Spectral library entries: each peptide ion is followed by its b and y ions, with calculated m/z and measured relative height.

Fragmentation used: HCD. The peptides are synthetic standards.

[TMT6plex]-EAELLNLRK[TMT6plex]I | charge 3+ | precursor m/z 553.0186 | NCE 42
132.102	3	y1+
323.234	2	y3++
359.213	26	b1+
379.776	7	y4++
430.250	21	b2+
436.798	4	y5++
489.360	35	y2+
493.340	7	y6++
549.882	22	y7++
559.292	100	b3+
584.848	11	b8++
614.403	8	y8++
649.922	30	y9++
672.377	74	b4+
785.461	24	b5+
872.588	6	y5+
899.504	15	b6+
985.672	6	y6+
1012.588	3	b7+
1227.799	2	y8+

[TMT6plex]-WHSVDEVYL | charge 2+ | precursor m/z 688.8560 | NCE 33
295.165	15	y2+
370.208	4	b4++
416.250	2	b1+
427.722	31	b5++
492.243	100	b6++
541.777	23	b7++
553.308	6	b2+
623.309	2	b8++
640.340	4	b3+
739.409	5	b4+
854.436	6	b5+
983.478	18	b6+
1082.547	11	b7+

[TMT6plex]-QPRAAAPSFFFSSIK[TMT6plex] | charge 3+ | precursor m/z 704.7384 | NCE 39
120.081	100	immonium F
306.195	5	b3++
341.714	3	b4++
358.229	22	b1+
376.276	62	y1+
377.232	4	b5++
412.751	9	b6++
461.277	7	b7++
489.360	23	y2+
504.793	27	b8++
576.392	31	y3+
578.327	40	b9++
611.383	2	b3+
651.861	29	b10++
663.424	52	y4+
725.396	7	b11++
753.457	2	b5+
768.912	3	b12++
810.492	22	y5+
812.428	2	b13++
824.494	6	b6+
877.993	4	y14++
957.561	7	y6+
1008.579	7	b8+
1155.647	6	b9+
1288.714	1	y9+
1302.716	2	b10+

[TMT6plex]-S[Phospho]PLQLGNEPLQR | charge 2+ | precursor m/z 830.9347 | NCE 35
175.119	52	y1+
303.178	9	y2+
397.169	98	b1+
416.262	2	y3+
513.314	100	y4+
607.305	10	b3+
632.854	4	y11++
642.357	12	y5+
735.364	20	b4+
756.400	7	y6+
813.421	40	y7+
848.448	5	b5+
905.469	2	b6+
926.505	27	y8+
1019.512	4	b7+
1054.564	19	y9+
1148.555	8	b8+
1167.648	8	y10+
1264.701	88	y11+

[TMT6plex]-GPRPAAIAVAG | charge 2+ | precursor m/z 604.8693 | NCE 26
147.076	6	y2+
246.145	3	y3+
446.782	6	b7++
482.301	33	b8++
531.835	100	b9++
540.346	1	b3+
567.353	85	b10++
779.473	1	b6+
892.557	6	b7+
922.547	2	y10+
963.594	20	b8+
1062.662	9	b9+

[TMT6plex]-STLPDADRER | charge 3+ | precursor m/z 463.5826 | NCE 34
175.119	23	y1+
230.635	29	y3++
288.148	2	y4++
304.162	2	y2+
317.202	2	b1+
323.667	100	y5++
418.250	30	b2+
429.707	9	y7++
486.249	2	y8++
531.334	30	b3+
536.773	2	y9++
543.293	5	b8++
607.814	9	b9++
646.327	2	y5+
743.414	29	b5+
858.406	2	y7+
929.478	2	b7+